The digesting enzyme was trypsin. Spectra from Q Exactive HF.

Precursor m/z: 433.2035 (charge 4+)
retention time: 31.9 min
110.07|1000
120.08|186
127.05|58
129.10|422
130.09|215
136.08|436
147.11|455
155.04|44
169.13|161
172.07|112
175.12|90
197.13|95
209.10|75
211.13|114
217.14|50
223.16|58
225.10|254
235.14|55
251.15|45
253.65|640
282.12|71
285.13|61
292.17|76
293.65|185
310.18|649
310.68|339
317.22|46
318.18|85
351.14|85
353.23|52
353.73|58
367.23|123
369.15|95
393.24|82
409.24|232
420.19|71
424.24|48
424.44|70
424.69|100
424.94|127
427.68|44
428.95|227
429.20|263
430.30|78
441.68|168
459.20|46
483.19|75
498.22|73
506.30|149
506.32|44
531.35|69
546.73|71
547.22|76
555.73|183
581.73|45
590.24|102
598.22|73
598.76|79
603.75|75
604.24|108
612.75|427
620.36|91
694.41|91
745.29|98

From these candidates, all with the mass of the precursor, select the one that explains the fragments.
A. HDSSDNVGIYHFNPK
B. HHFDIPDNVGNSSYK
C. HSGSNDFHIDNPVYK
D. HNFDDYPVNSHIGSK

Candidate C, HSGSNDFHIDNPVYK. The matched b and y ions number 2 for A, 2 for B, 15 for C and 1 for D.

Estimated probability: 0.99
Fragment assignments:
110.07,H immonium
120.08,F immonium
129.10,y1-H2O+
130.09,y1-NH3+
136.08,Y immonium
147.11,y1+
169.13,int PV-CO
197.13,int PV
223.16,int HI-CO
225.10,b2+
251.15,int HI
253.65,y4++
282.12,b3+
285.13,int FH
292.17,y2-H2O+
310.18,y2+
351.14,b4-H2O+
369.15,b4+
409.24,y3+
428.95,p-NH3++++
429.20,p-NH3++++ M+1
441.68,b8++
483.19,b5+
498.22,b9++
506.30,y4+
546.73,b10-H2O++
547.22,b10-NH3++
555.73,b10++
598.22,b6+
603.75,b11-H2O++
604.24,b11-NH3++
612.75,b11++
745.29,b7+